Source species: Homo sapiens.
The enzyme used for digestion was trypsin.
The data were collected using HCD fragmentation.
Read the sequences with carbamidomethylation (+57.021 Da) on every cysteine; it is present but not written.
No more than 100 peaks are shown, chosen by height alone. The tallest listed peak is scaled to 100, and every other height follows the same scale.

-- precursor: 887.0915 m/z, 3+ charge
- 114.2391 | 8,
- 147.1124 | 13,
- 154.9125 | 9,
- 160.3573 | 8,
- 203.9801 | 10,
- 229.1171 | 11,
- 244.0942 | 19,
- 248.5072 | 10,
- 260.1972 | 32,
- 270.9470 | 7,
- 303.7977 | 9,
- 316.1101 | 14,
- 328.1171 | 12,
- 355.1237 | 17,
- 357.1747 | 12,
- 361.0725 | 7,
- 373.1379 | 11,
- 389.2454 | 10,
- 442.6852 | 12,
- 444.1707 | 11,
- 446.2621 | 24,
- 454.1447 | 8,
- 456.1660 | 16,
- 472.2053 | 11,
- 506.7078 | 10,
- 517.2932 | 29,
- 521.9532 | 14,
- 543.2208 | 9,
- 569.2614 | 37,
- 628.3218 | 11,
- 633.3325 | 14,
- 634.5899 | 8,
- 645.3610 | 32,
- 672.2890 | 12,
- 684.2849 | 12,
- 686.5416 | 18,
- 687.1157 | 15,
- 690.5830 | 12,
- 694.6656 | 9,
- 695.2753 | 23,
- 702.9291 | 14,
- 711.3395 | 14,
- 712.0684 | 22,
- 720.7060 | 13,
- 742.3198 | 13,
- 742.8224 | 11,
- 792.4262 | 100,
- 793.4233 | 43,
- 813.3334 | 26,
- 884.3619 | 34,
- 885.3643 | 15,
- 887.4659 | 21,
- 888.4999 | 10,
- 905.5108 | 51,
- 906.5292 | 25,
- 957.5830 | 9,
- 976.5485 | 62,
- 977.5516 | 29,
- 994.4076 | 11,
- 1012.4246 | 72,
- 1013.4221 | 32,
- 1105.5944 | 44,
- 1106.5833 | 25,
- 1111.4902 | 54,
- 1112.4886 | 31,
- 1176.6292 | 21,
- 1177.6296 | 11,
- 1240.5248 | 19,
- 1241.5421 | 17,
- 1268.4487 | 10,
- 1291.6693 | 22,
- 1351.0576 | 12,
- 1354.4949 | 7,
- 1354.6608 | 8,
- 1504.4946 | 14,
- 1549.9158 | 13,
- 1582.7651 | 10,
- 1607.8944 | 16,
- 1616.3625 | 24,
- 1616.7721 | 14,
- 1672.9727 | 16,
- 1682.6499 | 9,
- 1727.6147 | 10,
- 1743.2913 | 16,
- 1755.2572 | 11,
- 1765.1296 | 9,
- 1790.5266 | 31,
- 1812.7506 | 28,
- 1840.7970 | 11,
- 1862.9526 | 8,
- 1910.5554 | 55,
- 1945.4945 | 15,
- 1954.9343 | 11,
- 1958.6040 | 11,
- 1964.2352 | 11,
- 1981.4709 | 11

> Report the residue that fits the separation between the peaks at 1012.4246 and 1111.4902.
The peaks are 99.0656 apart, matching valine (V) with residue mass 99.0684.

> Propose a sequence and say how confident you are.
DPDAGIDEAQVEQDAQ[Deamidated]ALFQAGELK, 95%

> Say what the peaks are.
{"792.4262": "y7", "1012.4246": "b10", "976.5485": "y9", "1111.4902": "b11", "905.5108": "y8", "1105.5944": "y10", "793.4233": "y7 isotope", "569.2614": "b6", "884.3619": "b9", "1013.4221": "b10 isotope", "260.1972": "y2", "645.3610": "y6", "1112.4886": "b11 isotope", "977.5516": "y9 isotope", "517.2932": "y5", "813.3334": "b8", "446.2621": "y4", "1291.6693": "y12", "1176.6292": "y11", "1240.5248": "b12", "244.0942": "internal-QD", "355.1237": "internal-EQD-H2O", "456.1660": "b5", "885.3643": "b9 isotope", "147.1124": "y1", "357.1747": "internal-QVE", "684.2849": "b7", "328.1171": "b3", "229.1171": "internal-ID", "373.1379": "internal-EQD", "1177.6296": "y11 isotope", "994.4076": "b10-H2O", "628.3218": "y6-NH3", "472.2053": "internal-VEQD", "444.1707": "internal-DEAQ", "389.2454": "y3"}

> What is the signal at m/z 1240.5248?
The peak at m/z 1240.5248 is the ion b12, which here means the first 12 residues (DPDAGIDEAQVE), charge 1+.

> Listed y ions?
y1, y2, y3, y4, y5, y6, y7, y8, y9, y10, y11 and y12.